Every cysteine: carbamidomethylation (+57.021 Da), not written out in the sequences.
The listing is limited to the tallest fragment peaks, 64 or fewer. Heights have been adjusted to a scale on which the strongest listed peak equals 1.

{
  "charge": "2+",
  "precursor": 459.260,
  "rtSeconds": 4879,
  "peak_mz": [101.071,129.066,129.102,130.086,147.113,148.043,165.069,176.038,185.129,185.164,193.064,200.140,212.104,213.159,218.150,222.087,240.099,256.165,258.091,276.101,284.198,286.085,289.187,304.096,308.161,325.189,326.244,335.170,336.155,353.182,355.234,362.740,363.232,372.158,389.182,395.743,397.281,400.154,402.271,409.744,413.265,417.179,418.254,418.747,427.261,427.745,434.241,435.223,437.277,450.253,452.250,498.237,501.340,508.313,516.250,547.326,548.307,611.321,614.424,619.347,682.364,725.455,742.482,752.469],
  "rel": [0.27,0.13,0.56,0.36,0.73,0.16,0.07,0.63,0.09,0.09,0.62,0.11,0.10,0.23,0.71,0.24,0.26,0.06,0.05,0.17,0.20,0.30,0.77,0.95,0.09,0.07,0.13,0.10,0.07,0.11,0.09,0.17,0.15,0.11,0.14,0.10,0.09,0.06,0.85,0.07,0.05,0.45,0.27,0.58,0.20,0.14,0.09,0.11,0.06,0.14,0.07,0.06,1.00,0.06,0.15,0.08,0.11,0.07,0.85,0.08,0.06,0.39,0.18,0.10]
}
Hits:
1. [Formyl]-M[Oxidation]QLVLAAK - 90%
Modifications: formylation on the N-terminus and oxidation on M1
Monoisotopic mass: 916.5052 Da
Matched intensity: 76%
Bond coverage: 7 of 7
Source protein: ATP synthase subunit 9, mitochondrial (OLI1, P61829)
Residues: 1-8
Marked peaks:
147.11  y1
218.15  y2
289.19  y3
402.27  y4
501.34  y5
614.42  y6
742.48  y7
176.04  b1
304.10  b2
417.18  b3
516.25  b4
129.10  y1-H2O
130.09  y1-NH3
200.14  y2-H2O
725.46  y7-NH3
363.23  y7-NH3++
240.10  b2-CH4SO
286.09  b2-H2O
353.18  b3-CH4SO
400.15  b3-NH3
452.25  b4-CH4SO
498.24  b4-H2O
611.32  b5-H2O
682.36  b6-H2O
148.04  a1
276.10  a2
389.18  a3
427.26  precursor-CH4SO++
450.25  precursor-H2O++
185.13  LA internal
185.16  LV-CO internal
213.16  LV internal
256.17  LAA internal
284.20  VLA internal
326.24  LVL internal
355.23  VLAA internal
397.28  LVLA internal
101.07  imm Q

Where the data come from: The sample under study is from Saccharomyces cerevisiae. Recorded for this sample: material: mitochondria. The peptides result from digestion with trypsin. Tandem mass spectra were obtained on Orbitrap Exploris 480.